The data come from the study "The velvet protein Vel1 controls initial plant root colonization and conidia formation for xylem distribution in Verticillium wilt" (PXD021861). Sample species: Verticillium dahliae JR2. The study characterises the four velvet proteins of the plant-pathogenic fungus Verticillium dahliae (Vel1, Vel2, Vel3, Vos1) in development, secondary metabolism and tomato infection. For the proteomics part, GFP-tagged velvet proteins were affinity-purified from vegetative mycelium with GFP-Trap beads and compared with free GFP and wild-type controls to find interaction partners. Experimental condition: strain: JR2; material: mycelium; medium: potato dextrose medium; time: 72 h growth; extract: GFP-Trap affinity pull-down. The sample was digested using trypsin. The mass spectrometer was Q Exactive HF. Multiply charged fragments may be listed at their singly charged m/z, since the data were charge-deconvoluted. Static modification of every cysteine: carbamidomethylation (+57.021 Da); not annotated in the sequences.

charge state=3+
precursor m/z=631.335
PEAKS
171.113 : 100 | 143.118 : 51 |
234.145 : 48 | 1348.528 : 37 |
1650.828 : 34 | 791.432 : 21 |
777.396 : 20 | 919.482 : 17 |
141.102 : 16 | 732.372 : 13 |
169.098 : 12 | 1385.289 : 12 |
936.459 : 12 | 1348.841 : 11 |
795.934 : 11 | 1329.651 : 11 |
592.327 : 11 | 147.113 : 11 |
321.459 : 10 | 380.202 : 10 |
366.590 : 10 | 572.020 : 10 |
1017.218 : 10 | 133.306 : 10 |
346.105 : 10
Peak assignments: 147.113 = y1 +K; 234.145 = y2 +S; 592.327 = y6; 791.432 = y8 +AQ; 919.482 = y9 +Q; 777.396 = y15++; 1650.828 = y16 +P; 171.113 = b2 +VA; 143.118 = a2; 141.102 = int(AP-CO); 169.098 = int(AP)
Proposed peptides:
1. VAAPPEASLHQAQGSTISK (very likely)
Calculated monoisotopic mass: 1890.9799 Da
Matched intensity: 66%
Cleavages seen: 8 of 18
Neutral mass: 1890.983 Da